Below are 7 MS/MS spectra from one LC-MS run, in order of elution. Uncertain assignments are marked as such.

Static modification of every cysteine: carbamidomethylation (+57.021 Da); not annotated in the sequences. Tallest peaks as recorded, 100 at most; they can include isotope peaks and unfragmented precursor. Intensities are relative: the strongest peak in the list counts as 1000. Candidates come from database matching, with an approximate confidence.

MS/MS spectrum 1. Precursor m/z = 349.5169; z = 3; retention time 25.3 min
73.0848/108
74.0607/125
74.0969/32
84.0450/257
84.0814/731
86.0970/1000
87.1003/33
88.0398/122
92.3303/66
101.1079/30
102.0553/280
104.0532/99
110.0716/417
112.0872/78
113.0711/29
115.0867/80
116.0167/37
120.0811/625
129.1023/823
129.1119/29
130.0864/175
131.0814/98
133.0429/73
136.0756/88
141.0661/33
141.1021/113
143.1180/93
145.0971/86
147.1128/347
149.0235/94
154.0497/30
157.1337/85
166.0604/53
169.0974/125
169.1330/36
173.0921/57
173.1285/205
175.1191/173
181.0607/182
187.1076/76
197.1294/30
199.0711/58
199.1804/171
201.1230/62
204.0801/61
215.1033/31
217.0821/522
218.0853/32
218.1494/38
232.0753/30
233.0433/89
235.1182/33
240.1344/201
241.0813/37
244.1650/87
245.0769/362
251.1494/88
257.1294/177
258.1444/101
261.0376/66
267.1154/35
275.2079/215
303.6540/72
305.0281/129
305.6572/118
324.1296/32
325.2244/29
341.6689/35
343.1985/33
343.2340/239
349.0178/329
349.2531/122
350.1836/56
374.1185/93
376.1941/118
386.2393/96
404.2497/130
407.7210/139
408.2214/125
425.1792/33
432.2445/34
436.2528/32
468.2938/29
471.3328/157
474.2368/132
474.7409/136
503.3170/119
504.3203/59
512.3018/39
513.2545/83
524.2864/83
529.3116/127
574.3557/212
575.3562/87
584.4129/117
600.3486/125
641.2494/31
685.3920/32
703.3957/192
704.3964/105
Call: VDEEAVEKK (prob. 0.99)
Mass error: -0.3 ppm
Explained intensity: 35%
Bond coverage: 8 of 8
Labelled peaks: 147.1128 = y1+, 74.0607 = y1++, 275.2079 = y2+, 404.2497 = y3+, 503.3170 = y4+, 574.3557 = y5+, 703.3957 = y6+, 474.2368 = y8++, 215.1033 = b2+, 129.1023 = y1-H2O+, 130.0864 = y1-NH3+, 386.2393 = y3-H2O+, 685.3920 = y6-H2O+, 343.1985 = y6-H2O++, 407.7210 = y7-H2O++, 187.1076 = a2+, 84.0450 = imm. E-H2O, 84.0814 = imm. K-NH3, 88.0398 = imm. D, 101.1079 = imm. K, 102.0553 = imm. E, 408.2214 = y7-H2O++ M+1, 474.7409 = y8++ M+1, 504.3203 = y4+ M+1, 575.3562 = y5+ M+1, 704.3964 = y6+ M+1

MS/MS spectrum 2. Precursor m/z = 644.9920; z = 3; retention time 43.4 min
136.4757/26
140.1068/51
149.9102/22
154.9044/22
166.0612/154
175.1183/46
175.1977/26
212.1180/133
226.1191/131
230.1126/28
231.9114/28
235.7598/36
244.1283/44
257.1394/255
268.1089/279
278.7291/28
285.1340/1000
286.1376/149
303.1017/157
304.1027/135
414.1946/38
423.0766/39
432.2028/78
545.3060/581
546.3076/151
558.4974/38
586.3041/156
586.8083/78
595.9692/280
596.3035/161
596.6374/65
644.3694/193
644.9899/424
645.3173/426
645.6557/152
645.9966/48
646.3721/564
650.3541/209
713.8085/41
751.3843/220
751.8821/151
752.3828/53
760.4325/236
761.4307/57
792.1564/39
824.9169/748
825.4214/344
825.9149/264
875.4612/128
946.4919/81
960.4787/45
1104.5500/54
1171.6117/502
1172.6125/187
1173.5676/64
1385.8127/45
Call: FHFSDKPQADSKPVSSR (prob. 0.99)
Mass error: +2.7 ppm
Explained intensity: 68%
Bond coverage: 10 of 16
Labelled peaks: 175.1183 = y1+, 545.3060 = y5+, 760.4325 = y7+, 875.4612 = y8+, 946.4919 = y9+, 1171.6117 = y11+, 586.3041 = y11++, 650.3541 = y12++, 751.3843 = y14++, 824.9169 = y15++, 595.9692 = y16+++, 285.1340 = b2+, 432.2028 = b3+, 414.1946 = b3-H2O+, 257.1394 = a2+, 644.9899 = prec+++, 226.1191 = int. PQ, 244.1283 = int. DK, 286.1376 = b2+ M+1, 546.3076 = y5+ M+1, 586.8083 = y11++ M+1, 596.3035 = y16+++ M+1, 596.6374 = y16+++ M+2, 751.8821 = y14++ M+1, 752.3828 = y14++ M+2, 761.4307 = y7+ M+1, 825.4214 = y15++ M+1, 1172.6125 = y11+ M+1

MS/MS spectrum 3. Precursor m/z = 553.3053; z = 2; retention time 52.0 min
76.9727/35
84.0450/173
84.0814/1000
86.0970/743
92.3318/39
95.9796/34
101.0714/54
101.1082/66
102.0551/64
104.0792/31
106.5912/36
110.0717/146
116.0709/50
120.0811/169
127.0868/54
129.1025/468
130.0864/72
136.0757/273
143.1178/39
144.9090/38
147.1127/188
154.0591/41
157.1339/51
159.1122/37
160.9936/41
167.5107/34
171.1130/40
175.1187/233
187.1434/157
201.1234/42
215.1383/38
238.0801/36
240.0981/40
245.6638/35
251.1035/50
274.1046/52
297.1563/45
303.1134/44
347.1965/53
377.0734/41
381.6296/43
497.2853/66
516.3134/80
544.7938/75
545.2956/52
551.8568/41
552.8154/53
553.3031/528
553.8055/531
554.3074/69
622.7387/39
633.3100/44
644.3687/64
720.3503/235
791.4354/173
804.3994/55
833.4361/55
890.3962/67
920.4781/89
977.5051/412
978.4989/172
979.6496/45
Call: KGEFQEVLR (prob. 0.99)
Mass error: +3.0 ppm
Explained intensity: 59%
Bond coverage: 6 of 8
Labelled peaks: 175.1187 = y1+, 516.3134 = y4+, 644.3687 = y5+, 791.4354 = y6+, 920.4781 = y7+, 977.5051 = y8+, 297.1563 = b3-H2O+, 101.1082 = a1+, 544.7938 = prec-NH3++, 553.3031 = prec++, 84.0450 = imm. E-H2O, 84.0814 = imm. K-NH3, 86.0970 = imm. L/I, 101.0714 = imm. Q, 102.0551 = imm. E, 120.0811 = imm. F, 545.2956 = prec-NH3++ M+1, 553.8055 = prec++ M+1, 554.3074 = prec++ M+2

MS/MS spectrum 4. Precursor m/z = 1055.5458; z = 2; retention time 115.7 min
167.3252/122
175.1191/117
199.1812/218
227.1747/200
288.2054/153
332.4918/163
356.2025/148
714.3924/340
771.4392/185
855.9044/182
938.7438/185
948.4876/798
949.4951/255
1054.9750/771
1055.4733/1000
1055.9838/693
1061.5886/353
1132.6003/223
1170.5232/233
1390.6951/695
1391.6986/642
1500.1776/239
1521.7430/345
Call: LIFGGTMGSNALSFSGGPGALR (prob. 0.90)
Mass error: +4.4 ppm
Explained intensity: 53%
Bond coverage: 9 of 21
Labelled peaks: 175.1191 = y1+, 288.2054 = y2+, 714.3924 = y8+, 948.4876 = y10+, 1061.5886 = y11+, 1132.6003 = y12+, 1390.6951 = y15+, 1521.7430 = y16+, 227.1747 = b2+, 199.1812 = a2+, 949.4951 = y10+ M+1, 1391.6986 = y15+ M+1

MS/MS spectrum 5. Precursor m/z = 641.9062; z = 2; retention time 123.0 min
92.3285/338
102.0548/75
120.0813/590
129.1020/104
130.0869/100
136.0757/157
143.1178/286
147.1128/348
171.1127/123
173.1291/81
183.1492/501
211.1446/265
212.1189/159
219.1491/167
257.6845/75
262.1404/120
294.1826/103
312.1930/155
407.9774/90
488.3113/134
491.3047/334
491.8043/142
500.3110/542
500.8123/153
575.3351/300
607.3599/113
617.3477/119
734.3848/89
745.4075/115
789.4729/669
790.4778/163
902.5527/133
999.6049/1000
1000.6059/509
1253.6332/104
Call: GLIPLTISLLDK (prob. 0.99)
Mass error: +5.5 ppm
Explained intensity: 73%
Bond coverage: 8 of 11
Labelled peaks: 147.1128 = y1+, 262.1404 = y2+, 488.3113 = y4+, 575.3351 = y5+, 789.4729 = y7+, 902.5527 = y8+, 999.6049 = y9+, 500.3110 = y9++, 171.1127 = b2+, 129.1020 = y1-H2O+, 130.0869 = y1-NH3+, 491.3047 = y9-H2O++, 143.1178 = a2+, 183.1492 = int. IP-CO, 211.1446 = int. IP, 294.1826 = int. PLT-H2O, 312.1930 = int. PLT, 491.8043 = y9-H2O++ M+1, 500.8123 = y9++ M+1, 790.4778 = y7+ M+1, 1000.6059 = y9+ M+1

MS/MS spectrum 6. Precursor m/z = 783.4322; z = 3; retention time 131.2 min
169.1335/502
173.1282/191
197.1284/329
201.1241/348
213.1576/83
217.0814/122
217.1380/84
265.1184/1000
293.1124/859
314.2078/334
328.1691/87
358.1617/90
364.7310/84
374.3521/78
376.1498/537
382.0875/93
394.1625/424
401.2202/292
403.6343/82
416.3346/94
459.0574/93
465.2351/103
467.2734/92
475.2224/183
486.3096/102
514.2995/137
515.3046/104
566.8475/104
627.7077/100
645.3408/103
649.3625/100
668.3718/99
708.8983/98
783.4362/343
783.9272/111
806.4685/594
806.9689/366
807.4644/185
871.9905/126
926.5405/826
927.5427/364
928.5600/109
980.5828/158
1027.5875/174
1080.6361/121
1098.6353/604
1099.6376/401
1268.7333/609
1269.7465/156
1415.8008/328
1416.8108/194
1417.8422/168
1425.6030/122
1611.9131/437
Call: YETVIMPVFGIATPFHIATIK (prob. 0.90)
Mass error: +4.2 ppm
Explained intensity: 79%
Bond coverage: 9 of 20
Labelled peaks: 926.5405 = y8+, 1027.5875 = y9+, 514.2995 = y9++, 1098.6353 = y10+, 1268.7333 = y12+, 1415.8008 = y13+, 1611.9131 = y15+, 806.4685 = y15++, 871.9905 = y16++, 293.1124 = b2+, 394.1625 = b3+, 1080.6361 = y10-H2O+, 376.1498 = b3-H2O+, 475.2224 = b4-H2O+, 265.1184 = a2+, 169.1335 = int. PV-CO, 173.1282 = int. TV-CO, 197.1284 = int. PV, 201.1241 = int. TV, 213.1576 = int. VI, 314.2078 = int. TVI, 328.1691 = int. MPV, 401.2202 = int. PVFG, 806.9689 = y15++ M+1, 807.4644 = y15++ M+2, 927.5427 = y8+ M+1, 1099.6376 = y10+ M+1, 1269.7465 = y12+ M+1, 1416.8108 = y13+ M+1

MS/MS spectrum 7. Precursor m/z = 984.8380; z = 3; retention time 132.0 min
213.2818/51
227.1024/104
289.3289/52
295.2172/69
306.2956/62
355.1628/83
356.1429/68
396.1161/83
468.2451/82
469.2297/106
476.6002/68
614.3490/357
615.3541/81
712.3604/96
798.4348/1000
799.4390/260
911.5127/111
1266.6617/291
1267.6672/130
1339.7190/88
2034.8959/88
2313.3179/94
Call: SILGDMLVTQALDSQNPEELPSPEQLK (prob. 0.60)
Labelled peaks: 614.3490 = y5+, 798.4348 = y7+, 911.5127 = y8+, 1266.6617 = y11+, 468.2451 = b5-H2O+, 712.3604 = b7-H2O+, 1339.7190 = b13-H2O+, 227.1024 = int. PE, 355.1628 = int. PEQ, 356.1429 = int. PEE, 469.2297 = int. PEEL, 615.3541 = y5+ M+1, 799.4390 = y7+ M+1, 1267.6672 = y11+ M+1

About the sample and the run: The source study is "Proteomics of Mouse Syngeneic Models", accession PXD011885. Sampled organism(s): Mus musculus. Lysis in 100 mM sodium carbonate; 20,000 g pellet as membrane fraction solubilised in RIPA; FASP digestion with trypsin/LysC; nano-LC C18 EASY-Spray column on Q Exactive, label-free (LFQ). Cleavage enzyme: trypsin. Mass spectrometer Q Exactive, fragmentation HCD.